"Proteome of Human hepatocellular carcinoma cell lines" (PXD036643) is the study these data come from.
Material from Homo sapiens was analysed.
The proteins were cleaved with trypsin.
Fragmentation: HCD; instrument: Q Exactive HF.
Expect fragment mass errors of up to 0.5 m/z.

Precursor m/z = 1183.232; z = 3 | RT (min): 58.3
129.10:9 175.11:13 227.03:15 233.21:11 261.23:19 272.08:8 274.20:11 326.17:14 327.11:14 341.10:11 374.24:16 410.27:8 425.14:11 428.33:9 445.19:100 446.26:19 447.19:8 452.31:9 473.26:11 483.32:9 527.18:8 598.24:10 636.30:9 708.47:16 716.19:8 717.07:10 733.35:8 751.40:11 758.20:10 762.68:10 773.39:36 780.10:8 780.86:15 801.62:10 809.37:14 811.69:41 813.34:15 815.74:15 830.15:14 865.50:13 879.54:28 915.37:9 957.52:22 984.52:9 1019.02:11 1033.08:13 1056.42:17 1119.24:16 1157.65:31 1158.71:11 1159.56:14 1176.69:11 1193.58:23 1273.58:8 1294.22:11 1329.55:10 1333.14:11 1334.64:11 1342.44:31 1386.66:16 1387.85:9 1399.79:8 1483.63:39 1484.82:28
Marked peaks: y4 (445.19) | y16 (1483.63) | y8 (773.39) | y12 (1157.65) | y27++ (1342.44) | b15++ (879.54) | y16 isotope (1484.82) | y10 (957.52) | y4 isotope (446.26) | y11 (1056.42) | y15 (1386.66) | b18++ (1033.08) | y1 (175.11) | b7 (865.50) | y12 isotope (1158.71) | b6 (751.40) | y27-H2O++ (1333.14) | y2 (274.20) | y14 (1329.55) | y15 isotope (1387.85) | b5 (636.30) | b16++ (915.37) | y7 or b12++ (716.19) | b2-NH3 (272.08)
Proposed peptide: KC[+57.0215]FSIDNPGYEPEVVAVHPGGDTVAIGGVDGNVR with a sodium ion in place of a proton (+21.982 Da); the site is not settled
Estimated confidence: 0.90
Alternative assignments: none close
Species: Homo sapiens
Observed mass: 3546.674 Da